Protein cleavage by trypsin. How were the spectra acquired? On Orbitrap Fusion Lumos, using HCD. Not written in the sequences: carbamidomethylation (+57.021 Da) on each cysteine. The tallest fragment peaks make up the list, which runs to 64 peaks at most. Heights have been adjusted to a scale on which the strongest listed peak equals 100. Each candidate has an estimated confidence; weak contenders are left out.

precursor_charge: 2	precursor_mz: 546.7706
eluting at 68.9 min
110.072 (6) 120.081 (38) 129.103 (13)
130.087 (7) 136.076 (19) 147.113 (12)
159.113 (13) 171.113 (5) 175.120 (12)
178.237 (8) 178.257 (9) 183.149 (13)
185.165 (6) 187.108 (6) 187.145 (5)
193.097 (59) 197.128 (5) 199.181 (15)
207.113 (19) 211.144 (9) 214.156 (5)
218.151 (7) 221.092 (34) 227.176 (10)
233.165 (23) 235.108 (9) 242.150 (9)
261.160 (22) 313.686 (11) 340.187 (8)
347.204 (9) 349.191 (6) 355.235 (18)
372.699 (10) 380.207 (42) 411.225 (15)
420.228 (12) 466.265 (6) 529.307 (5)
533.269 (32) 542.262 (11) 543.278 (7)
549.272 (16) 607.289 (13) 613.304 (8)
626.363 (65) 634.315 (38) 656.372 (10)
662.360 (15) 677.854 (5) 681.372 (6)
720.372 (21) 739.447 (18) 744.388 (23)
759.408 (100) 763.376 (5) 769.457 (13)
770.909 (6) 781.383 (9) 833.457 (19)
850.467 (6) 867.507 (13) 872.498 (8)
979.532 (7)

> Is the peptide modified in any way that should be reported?
Yes. Reportable: cyclisation to pyroglutamate on the N-terminus.

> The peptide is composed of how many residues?
It contains 10 residues.

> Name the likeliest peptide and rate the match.
(pyro)-QSLFTGEATR
How sure: 0.99

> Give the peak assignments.
175.12 [y(1)], 347.20 [y(3)], 533.27 [y(5)], 634.32 [y(6)], 781.38 [y(7)], 763.38 [y(7)-H2O], 542.26 [b(5)-H2O], 120.08 [F immonium]
Further peaks fit a co-eluting peptide: GYLPLEAMAK (2+), giving 147.11 [y(1)], 218.15 [y(2)], 221.09 [b(2)], 349.19 [y(3)], 420.23 [y(4)], 549.27 [y(5)], 662.36 [y(6)], 759.41 [y(7)], 872.50 [y(8)]